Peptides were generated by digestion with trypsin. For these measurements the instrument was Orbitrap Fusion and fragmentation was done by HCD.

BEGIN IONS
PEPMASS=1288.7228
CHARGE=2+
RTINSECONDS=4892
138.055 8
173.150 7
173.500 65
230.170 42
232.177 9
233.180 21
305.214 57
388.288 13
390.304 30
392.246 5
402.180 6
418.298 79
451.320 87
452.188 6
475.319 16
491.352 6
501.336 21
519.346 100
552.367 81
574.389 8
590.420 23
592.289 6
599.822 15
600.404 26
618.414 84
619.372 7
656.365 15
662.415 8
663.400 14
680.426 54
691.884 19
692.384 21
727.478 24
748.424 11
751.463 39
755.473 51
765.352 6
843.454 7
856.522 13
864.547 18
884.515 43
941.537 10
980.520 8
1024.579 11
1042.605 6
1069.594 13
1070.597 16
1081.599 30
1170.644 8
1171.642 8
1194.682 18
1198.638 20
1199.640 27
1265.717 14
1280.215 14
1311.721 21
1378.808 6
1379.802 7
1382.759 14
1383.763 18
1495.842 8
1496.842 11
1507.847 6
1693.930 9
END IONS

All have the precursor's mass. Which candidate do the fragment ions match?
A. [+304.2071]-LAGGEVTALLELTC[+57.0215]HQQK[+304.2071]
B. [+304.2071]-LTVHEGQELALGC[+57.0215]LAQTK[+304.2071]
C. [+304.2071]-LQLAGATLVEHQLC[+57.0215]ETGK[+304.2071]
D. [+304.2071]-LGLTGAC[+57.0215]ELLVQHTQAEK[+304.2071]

[+304.2071]-LTVHEGQELALGC[+57.0215]LAQTK[+304.2071], option B.

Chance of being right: 99%
Fragment matches:
305.21	intact tag
390.30	a1
402.18	ALGC[+57.0215] internal
418.30	b1
451.32	y1
452.19	HEGQ internal
491.35	a2
501.34	b2-H2O
519.35	b2
552.37	y2
590.42	a3
600.40	b3-H2O
618.41	b3
656.37	b9++
662.42	y3-H2O
663.40	y3-NH3
680.43	y3
691.88	b10++
692.38	b10++ M+1
727.48	a4
748.42	b11++
751.46	y4
755.47	b4
856.52	a5
864.55	y5
884.52	b5
941.54	b6
1024.58	y6
1069.59	b7
1070.60	b7 M+1
1081.60	y7
1170.64	a8
1171.64	a8 M+1
1194.68	y8
1198.64	b8
1199.64	b8 M+1
1265.72	y9
1280.22	precursor-NH3++
1311.72	b9
1378.81	y10
1379.80	y10 M+1
1382.76	b10
1383.76	b10 M+1
1495.84	b11
1496.84	b11 M+1
1507.85	y11